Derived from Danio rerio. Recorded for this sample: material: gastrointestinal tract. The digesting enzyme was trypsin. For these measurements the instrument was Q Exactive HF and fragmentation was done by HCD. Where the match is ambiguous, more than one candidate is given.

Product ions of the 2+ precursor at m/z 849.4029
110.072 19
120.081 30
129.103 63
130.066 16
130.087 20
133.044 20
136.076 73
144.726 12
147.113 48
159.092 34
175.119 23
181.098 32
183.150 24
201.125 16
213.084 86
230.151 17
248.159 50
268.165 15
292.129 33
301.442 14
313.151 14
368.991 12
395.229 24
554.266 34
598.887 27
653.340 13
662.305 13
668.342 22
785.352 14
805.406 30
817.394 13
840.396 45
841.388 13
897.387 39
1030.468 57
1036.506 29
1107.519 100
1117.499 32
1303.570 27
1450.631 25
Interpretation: NNNYRPVGDSWFTK, 99%
Precursor mass error: -2.7 ppm
Share of listed intensity explained: 51%
Cleavages seen: 7 of 13
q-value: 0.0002
Protein match: Zonadhesin, like isoform X1 (zanl, A0AC58FX22)
Position in protein: 3591-3604
Measured neutral mass: 1696.791 Da
Stretches of unproven order: N1-R5, P6-V7, G8-D9
Annotation:
136.076 immonium Y
129.103 y1-H2O
1030.468 b9
248.159 y2
147.113 y1
840.396 y7
159.092 immonium W
1117.499 b10
120.081 immonium F
1036.506 y9
1303.570 b11
1450.631 b12
395.229 y3
668.342 y5
130.087 y1-NH3
230.151 y2-H2O
841.388 b7-NH3
662.305 b5